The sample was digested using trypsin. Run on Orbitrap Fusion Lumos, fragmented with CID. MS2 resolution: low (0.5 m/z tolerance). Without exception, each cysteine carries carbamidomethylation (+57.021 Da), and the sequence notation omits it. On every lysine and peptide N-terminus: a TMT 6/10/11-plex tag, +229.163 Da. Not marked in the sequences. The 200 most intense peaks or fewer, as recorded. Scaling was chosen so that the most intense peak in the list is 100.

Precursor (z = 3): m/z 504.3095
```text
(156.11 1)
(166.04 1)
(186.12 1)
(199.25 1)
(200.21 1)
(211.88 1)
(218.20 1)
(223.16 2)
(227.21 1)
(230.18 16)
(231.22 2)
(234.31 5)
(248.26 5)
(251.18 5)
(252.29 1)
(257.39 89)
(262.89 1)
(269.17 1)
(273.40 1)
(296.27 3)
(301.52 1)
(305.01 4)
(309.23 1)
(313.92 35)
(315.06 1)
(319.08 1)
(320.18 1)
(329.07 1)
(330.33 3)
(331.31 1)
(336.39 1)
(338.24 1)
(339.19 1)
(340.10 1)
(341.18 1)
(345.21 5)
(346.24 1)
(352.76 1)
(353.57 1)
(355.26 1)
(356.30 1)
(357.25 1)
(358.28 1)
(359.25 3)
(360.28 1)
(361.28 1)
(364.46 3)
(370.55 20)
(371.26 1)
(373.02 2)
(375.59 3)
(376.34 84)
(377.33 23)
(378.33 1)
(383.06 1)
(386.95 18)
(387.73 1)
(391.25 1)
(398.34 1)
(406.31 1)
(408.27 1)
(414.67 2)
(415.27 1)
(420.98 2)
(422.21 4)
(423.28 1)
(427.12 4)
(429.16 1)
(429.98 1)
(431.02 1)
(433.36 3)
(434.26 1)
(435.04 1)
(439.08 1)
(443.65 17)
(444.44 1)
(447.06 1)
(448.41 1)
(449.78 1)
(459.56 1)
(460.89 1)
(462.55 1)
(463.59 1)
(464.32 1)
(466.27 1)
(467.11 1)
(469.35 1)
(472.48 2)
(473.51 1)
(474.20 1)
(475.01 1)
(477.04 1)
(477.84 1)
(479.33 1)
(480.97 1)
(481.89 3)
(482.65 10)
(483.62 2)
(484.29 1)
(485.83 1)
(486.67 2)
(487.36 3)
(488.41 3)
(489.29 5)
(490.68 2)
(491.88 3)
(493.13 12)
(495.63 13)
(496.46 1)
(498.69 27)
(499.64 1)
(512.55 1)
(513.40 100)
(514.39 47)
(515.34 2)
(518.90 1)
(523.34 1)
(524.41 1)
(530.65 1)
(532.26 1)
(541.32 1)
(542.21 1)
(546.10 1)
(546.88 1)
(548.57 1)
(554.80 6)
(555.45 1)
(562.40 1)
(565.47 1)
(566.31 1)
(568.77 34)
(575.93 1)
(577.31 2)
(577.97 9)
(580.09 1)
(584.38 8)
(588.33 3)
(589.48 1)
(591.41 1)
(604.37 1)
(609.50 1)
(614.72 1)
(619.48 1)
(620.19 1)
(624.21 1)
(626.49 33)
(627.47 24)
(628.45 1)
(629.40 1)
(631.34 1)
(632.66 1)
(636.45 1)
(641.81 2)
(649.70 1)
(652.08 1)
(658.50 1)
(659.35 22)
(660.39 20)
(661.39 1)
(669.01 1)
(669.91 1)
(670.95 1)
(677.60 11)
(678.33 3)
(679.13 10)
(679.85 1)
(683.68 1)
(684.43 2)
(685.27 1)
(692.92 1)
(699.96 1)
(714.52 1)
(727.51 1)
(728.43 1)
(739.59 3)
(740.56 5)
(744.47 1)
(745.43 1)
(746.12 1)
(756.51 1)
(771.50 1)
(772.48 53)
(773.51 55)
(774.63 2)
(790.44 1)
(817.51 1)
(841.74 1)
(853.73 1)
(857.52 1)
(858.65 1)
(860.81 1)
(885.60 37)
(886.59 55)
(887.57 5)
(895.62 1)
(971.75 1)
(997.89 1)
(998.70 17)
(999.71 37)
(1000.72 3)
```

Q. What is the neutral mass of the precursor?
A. In daltons, 1509.907, from (m/z − 1.00728) × 3.

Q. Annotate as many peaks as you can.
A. 376.34 is y1 +K, 513.40 is y2 +H, 257.39 is y2 2+, 626.49 is y3 +L, 313.92 is y3 2+, 739.59 is y4 +L, 370.55 is y4 2+, 345.21 is b1 +D, 588.33 is b3 +WG, 659.35 is b4 +A, 330.33 is b4 2+, 772.48 is b5 +L, 386.95 is b5 2+, 885.60 is b6 +L, 443.65 is b6 2+, 998.70 is b7 +L, 568.77 is b8 2+ +H, 498.69 is parent-H2O 3+, 377.33 is y1 M+1, 589.48 is b3 M+1

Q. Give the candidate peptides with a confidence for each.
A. DWGALLLHK 99%

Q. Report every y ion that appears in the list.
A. y1, y2, y3 and y4.

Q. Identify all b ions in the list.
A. b1, b3, b4, b5, b6, b7 and b8.